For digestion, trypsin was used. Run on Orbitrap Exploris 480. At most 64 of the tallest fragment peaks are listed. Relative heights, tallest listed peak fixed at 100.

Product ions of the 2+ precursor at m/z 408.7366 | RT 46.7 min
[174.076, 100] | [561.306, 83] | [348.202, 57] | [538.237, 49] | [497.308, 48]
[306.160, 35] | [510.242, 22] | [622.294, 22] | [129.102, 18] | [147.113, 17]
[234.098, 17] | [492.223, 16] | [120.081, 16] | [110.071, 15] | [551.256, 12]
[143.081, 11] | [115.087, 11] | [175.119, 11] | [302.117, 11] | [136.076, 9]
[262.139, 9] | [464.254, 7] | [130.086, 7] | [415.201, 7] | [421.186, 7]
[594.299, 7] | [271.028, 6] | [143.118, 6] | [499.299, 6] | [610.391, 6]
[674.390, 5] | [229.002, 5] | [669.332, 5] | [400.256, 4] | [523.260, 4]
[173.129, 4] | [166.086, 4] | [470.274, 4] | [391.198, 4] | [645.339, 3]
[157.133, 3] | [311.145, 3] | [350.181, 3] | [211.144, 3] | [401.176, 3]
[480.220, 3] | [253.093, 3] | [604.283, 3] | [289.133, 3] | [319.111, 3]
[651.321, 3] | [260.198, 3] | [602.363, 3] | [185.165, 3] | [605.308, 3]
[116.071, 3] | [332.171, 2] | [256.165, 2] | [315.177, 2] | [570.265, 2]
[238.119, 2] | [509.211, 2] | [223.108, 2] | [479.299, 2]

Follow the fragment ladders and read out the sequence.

The 2+ precursor at m/z 408.7366 corresponds to a neutral mass of 815.459 Da.

y ladder as read from the C-terminus, with water plus a proton (19.018) as the base:
y1 147.113: +128.095 = K
y2 260.198: +113.085 = L/I
y4 464.254: +204.056 = maybe G + M(+15.99); order not shown
y5 561.306: +97.052 = P
y6 674.390: +113.084 = L/I
From the last y ion to the intact peptide (MH+): 142.08 = a mass that would fit A + A

b ladder as read from the N-terminus, with a proton (1.007) as the base:
b2 143.081: +142.074 = a mass that would fit A + A
b3 256.165: +113.084 = L/I

Partial sequence: [gap 142.074]LP[gap 204.056]LK. L stands for leucine or isoleucine, which have the same mass.

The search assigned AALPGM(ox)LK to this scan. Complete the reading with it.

142.074 = AA (calculated 142.074)
204.056 = GM(ox) (calculated 204.057)
Whole peptide: calculated 815.458 Da, measured 815.459.

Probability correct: 99%
Fragment assignments: 115.087: a2, 129.102: y1-H2O, 130.086: y1-NH3, 143.081: b2, 147.113: y1, 256.165: b3, 260.198: y2, 400.256: y4-CH4SO, 464.254: y4, 497.308: y5-CH4SO, 561.306: y5, 610.391: y6-CH4SO, 674.390: y6